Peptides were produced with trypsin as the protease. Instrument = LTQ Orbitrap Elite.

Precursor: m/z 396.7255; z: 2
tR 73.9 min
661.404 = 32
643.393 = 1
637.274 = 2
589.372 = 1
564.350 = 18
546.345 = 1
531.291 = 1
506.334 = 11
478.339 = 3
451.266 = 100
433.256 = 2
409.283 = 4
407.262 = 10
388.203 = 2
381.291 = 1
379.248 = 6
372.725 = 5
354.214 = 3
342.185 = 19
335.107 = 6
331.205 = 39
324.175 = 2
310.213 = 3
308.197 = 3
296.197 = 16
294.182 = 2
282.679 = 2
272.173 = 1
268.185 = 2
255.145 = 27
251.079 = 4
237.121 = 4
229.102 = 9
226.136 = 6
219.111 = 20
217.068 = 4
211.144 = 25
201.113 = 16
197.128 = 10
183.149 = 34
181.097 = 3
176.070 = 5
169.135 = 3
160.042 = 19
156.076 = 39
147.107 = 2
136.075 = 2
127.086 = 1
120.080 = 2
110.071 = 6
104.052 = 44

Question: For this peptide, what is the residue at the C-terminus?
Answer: H = histidine.

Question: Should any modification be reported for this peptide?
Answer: Negative.

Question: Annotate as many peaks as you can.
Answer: imm. M 104.052, imm. H 110.071, y1 156.076, internal-PV-CO 169.135, internal-PL-CO 183.149, internal-PV 197.128, internal-PL 211.144, y4++ 226.136, b2 229.102, y2 255.145, y5++ 282.679, internal-PVV 296.197, internal-PLP 308.197, internal-LPV 310.213, b3-H2O 324.175, y6++ 331.205, b3 342.185, y3 354.214, internal-PLPV 407.262, internal-LPVV 409.283, y4-H2O 433.256, y4 451.266, internal-PLPVV 506.334, y5 564.350, y6 661.404

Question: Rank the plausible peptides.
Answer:
1. MPLPVVH - very high, 99%

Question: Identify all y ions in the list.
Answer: y1, y2, y3, y4, y5 and y6.